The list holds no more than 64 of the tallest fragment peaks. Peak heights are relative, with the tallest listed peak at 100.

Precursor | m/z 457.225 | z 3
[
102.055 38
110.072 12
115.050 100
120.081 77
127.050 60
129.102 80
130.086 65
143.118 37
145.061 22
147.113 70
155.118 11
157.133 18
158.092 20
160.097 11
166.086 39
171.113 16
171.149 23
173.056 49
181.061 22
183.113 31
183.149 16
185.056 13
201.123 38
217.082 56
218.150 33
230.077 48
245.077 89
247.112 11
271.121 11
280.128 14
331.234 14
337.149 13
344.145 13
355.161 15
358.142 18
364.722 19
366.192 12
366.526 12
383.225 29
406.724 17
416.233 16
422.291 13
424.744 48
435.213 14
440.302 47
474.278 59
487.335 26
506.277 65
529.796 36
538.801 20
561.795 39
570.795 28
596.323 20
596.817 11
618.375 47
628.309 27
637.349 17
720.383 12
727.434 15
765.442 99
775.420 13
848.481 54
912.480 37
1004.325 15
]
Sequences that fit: {"GGDEVM[Oxidation]FMRIAK": 0.99}
PTMs: oxidation on M6
Calculated mass: 1368.6530 Da
Intensity explained: 64%
Bonds covered: 10 of 11
Species: Homo sapiens
Observed mass: 1368.653 Da
Stretches of unproven order: none
Annotation:
  102.055 imm E
  115.050 b2
  120.081 imm F
  129.102 y1-H2O
  130.086 y1-NH3
  145.061 internal-GD-CO
  147.113 y1
  173.056 internal-GD
  201.123 y2-NH3
  217.082 internal-DE-CO
  218.150 y2
  230.077 b3
  245.077 internal-DE
  247.112 internal-VM[Oxidation]
  331.234 y3
  344.145 internal-DEV
  383.225 y6++
  474.278 y8-CH4SO++
  487.335 y4
  506.277 y8++
  538.801 y9-CH4SO++
  561.795 y9-H2O++
  570.795 y9++
  618.375 y5
  628.309 y10++
  765.442 y6
  848.481 y7-CH4SO
  912.480 y7

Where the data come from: Taxon: Homo sapiens. Sample conditions: method: Q Exactive, LC-MS/MS. Protease: trypsin. MS2 fragmentation method: HCD.